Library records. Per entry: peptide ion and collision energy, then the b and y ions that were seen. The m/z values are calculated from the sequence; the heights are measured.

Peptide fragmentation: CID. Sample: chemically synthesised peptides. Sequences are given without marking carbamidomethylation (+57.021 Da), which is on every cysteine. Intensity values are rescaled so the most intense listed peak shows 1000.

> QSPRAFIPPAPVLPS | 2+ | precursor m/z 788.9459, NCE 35
313.151 / 3 "b3",
316.187 / 30 "y3",
415.255 / 4 "y4",
449.251 / 5 "b8(2+)",
469.252 / 10 "b4",
512.308 / 148 "y5",
533.296 / 26 "b10(2+)",
540.289 / 21 "b5",
581.822 / 38 "b11(2+)",
583.345 / 16 "y6",
631.356 / 263 "b12(2+)",
632.874 / 10 "y12(2+)",
680.398 / 29 "y7",
681.401 / 141 "y13(2+)",
687.898 / 1000 "b13(2+)",
736.425 / 157 "b14(2+)",
777.451 / 531 "y8",
800.441 / 820 "b7",
890.535 / 21 "y9",
897.494 / 18 "b8",
994.547 / 2 "b9",
1037.603 / 4 "y10",
1065.584 / 312 "b10",
1108.640 / 10 "y11",
1162.637 / 2 "b11",
1261.705 / 50 "b12",
1361.794 / 13 "y13",
1374.789 / 271 "b13"

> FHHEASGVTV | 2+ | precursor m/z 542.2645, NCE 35
219.134 / 209 "y2",
285.135 / 38 "b2",
318.202 / 4 "y3",
355.156 / 1 "b6(2+)",
375.224 / 6 "y4",
383.667 / 11 "b7(2+)",
400.201 / 1 "y8(2+)",
422.194 / 14 "b3",
433.201 / 185 "b8(2+)",
462.256 / 29 "y5",
468.730 / 4 "y9(2+)",
483.725 / 1000 "b9(2+)",
533.293 / 237 "y6",
551.236 / 10 "b4",
622.273 / 46 "b5",
662.336 / 7 "y7",
709.305 / 27 "b6",
766.327 / 26 "b7",
799.394 / 22 "y8",
865.395 / 454 "b8",
936.453 / 1 "y9",
966.443 / 16 "b9"

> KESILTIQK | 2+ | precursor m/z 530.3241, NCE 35
245.155 / 1 "y4(2+)",
258.145 / 176 "b2",
275.171 / 64 "y2",
301.697 / 1 "y5(2+)",
336.700 / 2 "b6(2+)",
345.177 / 24 "b3",
358.239 / 1 "y6(2+)",
388.255 / 99 "y3",
393.242 / 4 "b7(2+)",
401.755 / 8 "y7(2+)",
457.271 / 7 "b8(2+)",
458.261 / 61 "b4",
466.277 / 3 "y8(2+)",
489.303 / 247 "y4",
571.345 / 78 "b5",
602.387 / 254 "y5",
672.393 / 90 "b6",
715.471 / 93 "y6",
785.477 / 212 "b7",
802.503 / 853 "y7",
913.535 / 299 "b8",
931.546 / 1000 "y8"

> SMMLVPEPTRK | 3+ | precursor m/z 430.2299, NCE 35
147.113 / 5 "y1",
152.111 / 1 "y2(2+)",
219.080 / 92 "b2",
251.161 / 11 "y4(2+)",
303.214 / 8 "y2",
350.120 / 26 "b3",
364.208 / 82 "y6(2+)",
413.743 / 71 "y7(2+)",
463.204 / 10 "b4",
470.285 / 159 "y8(2+)",
501.314 / 7 "y4",
535.805 / 1000 "y9(2+)",
562.273 / 11 "b5",
571.788 / 4 "b10(2+)",
630.357 / 1 "y5",
659.326 / 2 "b6",
727.410 / 19 "y6",
788.368 / 1 "b7",
826.478 / 1 "y7",
939.562 / 1 "y8"

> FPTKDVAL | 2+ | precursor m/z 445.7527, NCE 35
132.102 / 74 "y1",
203.139 / 90 "y2",
245.128 / 182 "b2",
273.168 / 1 "y5(2+)",
295.153 / 4 "b5(2+)",
302.207 / 11 "y3",
323.692 / 12 "y6(2+)",
344.687 / 12 "b6(2+)",
346.176 / 25 "b3",
372.219 / 1000 "y7(2+)",
380.205 / 300 "b7(2+)",
417.234 / 14 "y4",
474.271 / 14 "b4",
545.329 / 42 "y5",
589.298 / 26 "b5",
646.377 / 443 "y6",
688.366 / 159 "b6",
743.430 / 178 "y7",
759.404 / 467 "b7"

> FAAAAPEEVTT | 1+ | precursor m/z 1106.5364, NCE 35
361.187 / 5 "b4",
432.224 / 31 "b5",
449.224 / 7 "y4",
529.277 / 9 "b6",
578.267 / 1 "y5",
658.320 / 42 "b7",
675.320 / 735 "y6",
746.357 / 182 "y7",
787.362 / 192 "b8",
817.394 / 70 "y8",
886.430 / 1000 "b9",
888.431 / 109 "y9",
959.468 / 39 "y10",
987.478 / 512 "b10"

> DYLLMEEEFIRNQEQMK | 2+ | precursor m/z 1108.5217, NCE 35
392.182 / 390 "b3",
406.212 / 164 "y3",
505.266 / 240 "b4",
523.774 / 12 "y8(2+)",
535.254 / 109 "y4",
597.308 / 16 "y9(2+)",
636.306 / 94 "b5",
661.830 / 13 "y10(2+)",
663.313 / 72 "y5",
720.347 / 237 "b11(2+)",
765.349 / 138 "b6",
777.356 / 427 "y6",
777.369 / 427 "b12(2+)",
790.872 / 101 "y12(2+)",
841.398 / 41 "b13(2+)",
856.393 / 361 "y13(2+)",
894.391 / 164 "b7",
905.919 / 110 "b14(2+)",
912.935 / 201 "y14(2+)",
933.457 / 1000 "y7",
969.949 / 417 "b15(2+)",
1023.434 / 247 "b8",
1046.541 / 443 "y8",
1170.502 / 229 "b9",
1193.609 / 619 "y9",
1283.586 / 122 "b10",
1322.652 / 436 "y10",
1439.688 / 451 "b11",
1451.695 / 289 "y11",
1553.730 / 251 "b12",
1580.737 / 257 "y12",
1681.789 / 210 "b13",
1711.778 / 286 "y13",
1810.832 / 358 "b14",
1824.862 / 84 "y14",
1937.946 / 6 "y15",
1938.890 / 228 "b15"

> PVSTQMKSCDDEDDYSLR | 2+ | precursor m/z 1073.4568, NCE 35
375.235 / 40 "y3",
385.208 / 22 "b4",
510.236 / 3 "b9(2+)",
513.267 / 96 "b5",
538.298 / 505 "y4",
564.228 / 8 "y9(2+)",
644.243 / 146 "y10(2+)",
644.307 / 146 "b6",
653.325 / 396 "y5",
689.784 / 3 "b12(2+)",
747.298 / 2 "b13(2+)",
751.807 / 35 "y12(2+)",
768.352 / 123 "y6",
772.402 / 184 "b7",
817.327 / 37 "y13(2+)",
859.434 / 53 "b8",
881.356 / 17 "y14(2+)",
886.343 / 4 "b15(2+)",
897.395 / 418 "y7",
931.880 / 75 "y15(2+)",
975.396 / 484 "y16(2+)",
986.401 / 2 "b17(2+)",
1012.422 / 477 "y8",
1019.465 / 77 "b9",
1024.930 / 61 "y17(2+)",
1127.449 / 163 "y9",
1134.492 / 306 "b10",
1249.519 / 285 "b11",
1287.479 / 295 "y10",
1374.511 / 1000 "y11",
1378.561 / 68 "b12",
1493.588 / 225 "b13",
1502.606 / 394 "y12",
1608.615 / 306 "b14",
1633.647 / 207 "y13",
1761.705 / 22 "y14",
1771.679 / 42 "b15",
1858.711 / 8 "b16",
1862.753 / 14 "y15",
1949.785 / 24 "y16",
1971.795 / 31 "b17"

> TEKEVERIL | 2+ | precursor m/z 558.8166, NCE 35
231.098 / 77 "b2",
245.186 / 17 "y2",
315.203 / 3 "y5(2+)",
359.193 / 40 "b3",
401.287 / 103 "y3",
436.727 / 113 "b7(2+)",
443.771 / 1000 "y7(2+)",
488.235 / 191 "b4",
493.269 / 256 "b8(2+)",
508.293 / 60 "y8(2+)",
530.330 / 206 "y4",
587.304 / 50 "b5",
629.398 / 413 "y5",
716.346 / 36 "b6",
758.441 / 569 "y6",
872.447 / 26 "b7",
886.536 / 182 "y7",
985.531 / 12 "b8",
1015.578 / 2 "y8"

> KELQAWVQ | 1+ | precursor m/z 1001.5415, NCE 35
371.229 / 15 "b3",
432.224 / 8 "y3",
499.287 / 62 "b4",
503.261 / 5 "y4",
570.325 / 103 "b5",
631.320 / 14 "y5",
744.404 / 36 "y6",
756.404 / 310 "b6",
855.472 / 1000 "b7",
873.446 / 24 "y7"

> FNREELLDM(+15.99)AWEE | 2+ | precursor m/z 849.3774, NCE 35
262.119 / 4 "b2",
277.103 / 36 "y2",
395.198 / 1 "b6(2+)",
418.220 / 39 "b3",
463.182 / 110 "y3",
509.254 / 7 "b8(2+)",
534.219 / 93 "y4",
547.262 / 59 "b4",
582.771 / 10 "b9(2+)",
618.290 / 69 "b10(2+)",
676.305 / 239 "b5",
681.255 / 141 "y5",
711.330 / 338 "b11(2+)",
775.843 / 1000 "y12(2+)",
775.851 / 1000 "b12(2+)",
789.389 / 356 "b6",
796.282 / 379 "y6",
902.473 / 904 "b7",
909.366 / 142 "y7",
1017.500 / 289 "b8",
1022.450 / 123 "y8",
1151.493 / 30 "y9",
1164.535 / 233 "b9",
1235.573 / 380 "b10",
1280.535 / 21 "y10",
1421.652 / 392 "b11",
1436.636 / 19 "y11",
1550.679 / 10 "y12",
1550.694 / 10 "b12"